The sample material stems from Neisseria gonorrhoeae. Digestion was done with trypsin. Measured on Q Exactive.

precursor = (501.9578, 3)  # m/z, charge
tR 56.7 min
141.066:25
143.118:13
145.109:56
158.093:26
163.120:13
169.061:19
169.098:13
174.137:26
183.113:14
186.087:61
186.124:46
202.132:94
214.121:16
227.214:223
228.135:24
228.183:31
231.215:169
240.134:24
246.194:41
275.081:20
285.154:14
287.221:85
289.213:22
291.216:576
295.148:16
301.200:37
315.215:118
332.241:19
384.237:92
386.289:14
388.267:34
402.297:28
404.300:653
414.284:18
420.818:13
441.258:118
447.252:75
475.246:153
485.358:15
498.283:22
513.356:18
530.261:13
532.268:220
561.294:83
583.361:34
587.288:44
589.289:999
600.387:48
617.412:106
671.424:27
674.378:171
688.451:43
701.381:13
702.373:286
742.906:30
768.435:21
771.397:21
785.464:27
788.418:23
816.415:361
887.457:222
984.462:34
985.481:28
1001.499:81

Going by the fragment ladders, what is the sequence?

The 3+ precursor at m/z 501.9578 corresponds to a neutral mass of 1502.852 Da.

The y series goes from the C-terminus, and its starting value is water plus a proton (19.018):
y1 291.216: +272.198 = K(+144.10)
y2 404.300: +113.084 = L/I
y4 617.412: +213.112 = a mass that would fit G + R, or N + V
y5 688.451: +71.039 = A
Subtracting the last y ion from MH+: 815.41 = a gap that this step does not resolve

The b ladder begins at 1.007 (a proton) and is read from the N-terminus:
b1 202.132: +201.125 = G with the terminal +144.10
b2 315.215: +113.083 = L/I
b3 475.246: +160.031 = C(+57.02)
b4 532.268: +57.022 = G
b5 589.289: +57.021 = G
b6 702.373: +113.084 = L/I
b7 816.415: +114.042 = N
b8 887.457: +71.042 = A
b9 1001.499: +114.042 = N
(MH+ - H2O) less the final b ion: 484.35 = a gap that this step does not resolve

Between the cleavages of b 1001.499 and y 404.300, by the precursor mass: 99.07 = V

Matched to (+144.10)-GLC(+57.02)GGLNANVLK(+144.10), 1502.848 Da calc. Telling L from I takes more than these masses.

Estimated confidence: 99%
Peak annotations: b5 at 589.289, y2 at 404.300, y1 at 291.216, b7 at 816.415, b6 at 702.373, b8 at 887.457, b4 at 532.268, a6 at 674.378, b3 at 475.246, b2 at 315.215, y4 at 617.412, b1 at 202.132, a2 at 287.221, a5 at 561.294, b9 at 1001.499, a3 at 447.252, int. NA at 186.087, whole tag at 145.109, y4-NH3 at 600.387, int. NV-CO at 186.124, y5 at 688.451, b9-NH3 at 984.462, y6-NH3 at 785.464, y5-NH3 at 671.424, a1 at 174.137, int. NA-CO at 158.093, int. LN at 228.135, a7 at 788.418, int. C(+57.02)GG at 275.081, int. NV at 214.121, y3-H2O at 485.358, y2-H2O at 386.289